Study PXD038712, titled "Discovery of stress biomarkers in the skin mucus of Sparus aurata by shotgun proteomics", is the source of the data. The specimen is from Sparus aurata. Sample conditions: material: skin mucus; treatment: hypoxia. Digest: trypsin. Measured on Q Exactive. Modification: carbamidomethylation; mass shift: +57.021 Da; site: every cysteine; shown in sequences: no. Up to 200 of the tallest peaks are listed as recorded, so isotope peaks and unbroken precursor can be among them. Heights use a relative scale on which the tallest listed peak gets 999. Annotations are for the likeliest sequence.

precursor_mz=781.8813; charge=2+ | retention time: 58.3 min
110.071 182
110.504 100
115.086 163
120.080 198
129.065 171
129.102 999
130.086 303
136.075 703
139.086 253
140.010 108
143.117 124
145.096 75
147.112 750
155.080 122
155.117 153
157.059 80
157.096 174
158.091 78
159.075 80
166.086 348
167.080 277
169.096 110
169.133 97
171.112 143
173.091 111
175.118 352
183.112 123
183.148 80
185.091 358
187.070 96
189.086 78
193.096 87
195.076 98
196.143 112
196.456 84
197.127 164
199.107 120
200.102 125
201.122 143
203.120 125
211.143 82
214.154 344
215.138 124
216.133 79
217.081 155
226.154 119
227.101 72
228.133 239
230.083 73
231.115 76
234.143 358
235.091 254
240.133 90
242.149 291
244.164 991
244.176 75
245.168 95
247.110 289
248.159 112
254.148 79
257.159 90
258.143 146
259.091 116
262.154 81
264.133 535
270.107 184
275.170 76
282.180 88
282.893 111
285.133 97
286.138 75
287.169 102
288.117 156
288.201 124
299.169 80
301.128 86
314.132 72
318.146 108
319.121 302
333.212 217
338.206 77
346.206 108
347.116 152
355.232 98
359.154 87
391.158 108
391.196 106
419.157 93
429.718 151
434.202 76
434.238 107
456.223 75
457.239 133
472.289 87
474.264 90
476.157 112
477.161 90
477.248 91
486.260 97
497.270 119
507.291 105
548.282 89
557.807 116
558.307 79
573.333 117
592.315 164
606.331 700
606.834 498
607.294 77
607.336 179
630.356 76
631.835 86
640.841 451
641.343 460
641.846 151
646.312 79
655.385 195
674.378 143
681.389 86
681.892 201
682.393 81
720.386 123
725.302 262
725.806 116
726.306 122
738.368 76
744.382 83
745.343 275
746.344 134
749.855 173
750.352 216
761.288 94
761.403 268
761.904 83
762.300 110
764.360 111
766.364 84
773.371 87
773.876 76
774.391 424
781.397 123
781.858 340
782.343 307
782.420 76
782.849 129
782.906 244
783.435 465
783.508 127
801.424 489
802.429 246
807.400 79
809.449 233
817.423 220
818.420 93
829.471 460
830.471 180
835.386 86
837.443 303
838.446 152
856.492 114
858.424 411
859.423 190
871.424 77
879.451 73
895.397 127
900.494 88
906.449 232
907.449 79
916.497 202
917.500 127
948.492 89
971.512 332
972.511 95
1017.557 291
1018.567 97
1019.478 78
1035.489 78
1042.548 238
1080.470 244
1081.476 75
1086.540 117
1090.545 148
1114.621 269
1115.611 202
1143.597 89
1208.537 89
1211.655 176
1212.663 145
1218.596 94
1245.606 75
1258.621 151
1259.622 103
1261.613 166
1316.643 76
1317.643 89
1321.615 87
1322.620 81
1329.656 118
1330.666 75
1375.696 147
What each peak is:
- 147.112: y(1)
- 275.170: y(2)
- 477.248: y(4)
- 548.282: y(5)
- 764.360: y(7)
- 895.397: y(8)
- 1080.470: y(10)
- 1208.537: y(11)
- 1321.615: y(12)
- 242.149: b(2)
- 355.232: b(3)
- 129.102: y(1)-H2O
- 130.086: y(1)-NH3
- 257.159: y(2)-H2O
- 258.143: y(2)-NH3
- 338.206: b(3)-NH3
- 214.154: a(2)
- 773.371: parent-NH3^2
- 773.876: parent-NH3^2 M+1
- 1081.476: y(10) M+1
- 1322.620: y(12) M+1
Sequence: QILQGQMSEAAMQK
Conf.: high, 90%
Monoisotopic mass: 1561.7592 Da; Mass error: -7.2 ppm; Share of listed intensity explained: 13%; Cleavages seen: 9 of 13; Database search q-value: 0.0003; Organism: Sparus aurata; Precursor neutral mass: 1561.748 Da